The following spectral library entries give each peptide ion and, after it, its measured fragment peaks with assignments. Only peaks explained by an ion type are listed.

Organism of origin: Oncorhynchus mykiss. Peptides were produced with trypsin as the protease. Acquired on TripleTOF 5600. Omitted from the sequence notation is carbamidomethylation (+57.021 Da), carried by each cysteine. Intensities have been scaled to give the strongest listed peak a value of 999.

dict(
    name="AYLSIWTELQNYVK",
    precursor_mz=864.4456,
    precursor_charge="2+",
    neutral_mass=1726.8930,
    x=[201.125, 207.114, 235.110, 246.177, 278.114, 348.196, 356.191, 364.189, 406.170, 409.249, 417.211, 435.225, 472.242, 523.290, 530.288, 634.319, 651.344, 764.421, 893.467, 994.519, 1180.597, 1276.647, 1293.678, 1380.718, 1493.784],
    h=[91, 532, 513, 93, 52, 164, 52, 53, 94, 68, 389, 128, 65, 142, 58, 76, 123, 105, 219, 437, 999, 58, 117, 282, 70],
    ann=["int(LS)", "a2", "b2", "y2", "int(NY)", "b3", "int(LQN)", "int(YLS)", "int(QNY)", "y3", "b4-H2O", "b4", "int(TELQ)", "y4", "b5-H2O", "y5-NH3", "y5", "y6", "y7", "y8", "y9", "y10-NH3", "y10", "y11", "y12"]
)
Probability: 0.90